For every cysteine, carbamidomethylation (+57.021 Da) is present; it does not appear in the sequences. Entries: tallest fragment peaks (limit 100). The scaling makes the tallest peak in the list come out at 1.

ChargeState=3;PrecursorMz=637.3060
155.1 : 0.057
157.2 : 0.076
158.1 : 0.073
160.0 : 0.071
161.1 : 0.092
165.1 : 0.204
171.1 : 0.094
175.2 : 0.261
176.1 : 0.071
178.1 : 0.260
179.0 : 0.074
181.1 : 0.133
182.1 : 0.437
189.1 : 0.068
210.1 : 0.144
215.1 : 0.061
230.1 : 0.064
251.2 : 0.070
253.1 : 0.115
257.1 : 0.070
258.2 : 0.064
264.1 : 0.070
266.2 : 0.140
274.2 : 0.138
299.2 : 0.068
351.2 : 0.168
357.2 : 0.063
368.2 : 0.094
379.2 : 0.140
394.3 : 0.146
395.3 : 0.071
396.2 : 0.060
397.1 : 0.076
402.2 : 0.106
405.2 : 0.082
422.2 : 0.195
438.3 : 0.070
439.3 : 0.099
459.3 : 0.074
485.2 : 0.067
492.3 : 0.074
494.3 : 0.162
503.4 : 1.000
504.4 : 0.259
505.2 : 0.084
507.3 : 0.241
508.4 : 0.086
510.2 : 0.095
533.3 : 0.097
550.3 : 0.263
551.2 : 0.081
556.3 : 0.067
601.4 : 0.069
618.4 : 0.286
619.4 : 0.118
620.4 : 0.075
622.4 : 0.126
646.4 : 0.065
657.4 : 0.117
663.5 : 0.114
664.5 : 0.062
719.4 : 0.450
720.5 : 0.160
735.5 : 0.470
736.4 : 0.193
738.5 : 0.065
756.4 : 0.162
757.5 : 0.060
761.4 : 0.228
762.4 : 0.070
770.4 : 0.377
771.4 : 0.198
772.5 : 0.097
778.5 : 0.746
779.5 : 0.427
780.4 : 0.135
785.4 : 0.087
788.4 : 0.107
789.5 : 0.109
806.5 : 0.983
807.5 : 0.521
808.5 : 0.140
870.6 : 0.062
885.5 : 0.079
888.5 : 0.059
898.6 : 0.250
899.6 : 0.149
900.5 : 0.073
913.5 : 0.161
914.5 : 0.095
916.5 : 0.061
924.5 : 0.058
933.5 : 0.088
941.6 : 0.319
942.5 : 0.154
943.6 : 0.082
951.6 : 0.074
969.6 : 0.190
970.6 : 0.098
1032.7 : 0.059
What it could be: no reliable match

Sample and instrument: The enzyme used for digestion was trypsin. Frag. method: HCD. Fragment m/z values are accurate only to about 0.5.